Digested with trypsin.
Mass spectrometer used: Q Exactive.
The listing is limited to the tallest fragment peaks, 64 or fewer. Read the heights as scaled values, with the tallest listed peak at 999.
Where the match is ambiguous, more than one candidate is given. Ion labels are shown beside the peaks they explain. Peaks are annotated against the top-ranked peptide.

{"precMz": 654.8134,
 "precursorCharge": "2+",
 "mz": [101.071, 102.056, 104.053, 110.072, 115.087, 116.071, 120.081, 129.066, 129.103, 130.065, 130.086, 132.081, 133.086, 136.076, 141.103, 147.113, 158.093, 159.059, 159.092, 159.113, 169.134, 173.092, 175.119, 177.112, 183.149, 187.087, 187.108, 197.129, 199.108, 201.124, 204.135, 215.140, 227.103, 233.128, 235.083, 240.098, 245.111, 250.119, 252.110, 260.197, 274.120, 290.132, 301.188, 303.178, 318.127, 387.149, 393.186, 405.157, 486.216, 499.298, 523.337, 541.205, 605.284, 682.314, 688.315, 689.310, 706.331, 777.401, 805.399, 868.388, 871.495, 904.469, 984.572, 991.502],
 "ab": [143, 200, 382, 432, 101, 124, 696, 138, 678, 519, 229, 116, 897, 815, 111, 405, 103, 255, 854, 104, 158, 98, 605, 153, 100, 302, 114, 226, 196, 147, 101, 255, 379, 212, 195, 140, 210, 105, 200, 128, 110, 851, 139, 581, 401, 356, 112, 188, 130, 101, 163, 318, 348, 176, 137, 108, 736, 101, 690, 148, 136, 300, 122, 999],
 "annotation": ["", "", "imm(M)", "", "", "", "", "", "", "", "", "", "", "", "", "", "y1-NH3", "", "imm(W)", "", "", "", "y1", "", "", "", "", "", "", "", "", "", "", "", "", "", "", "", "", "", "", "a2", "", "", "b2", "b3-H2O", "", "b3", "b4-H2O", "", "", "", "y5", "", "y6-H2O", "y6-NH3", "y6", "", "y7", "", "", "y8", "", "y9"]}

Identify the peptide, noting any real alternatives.
MWSVVTGNC[Carbamidomethyl]VR, almost certain, 99%

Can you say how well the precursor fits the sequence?
The theoretical m/z is 654.8130, which gives an error of +0.6 ppm.

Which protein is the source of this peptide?
Transcription initiation factor TFIID subunit (NCU04136, Q1K7L8), residues 579 to 589.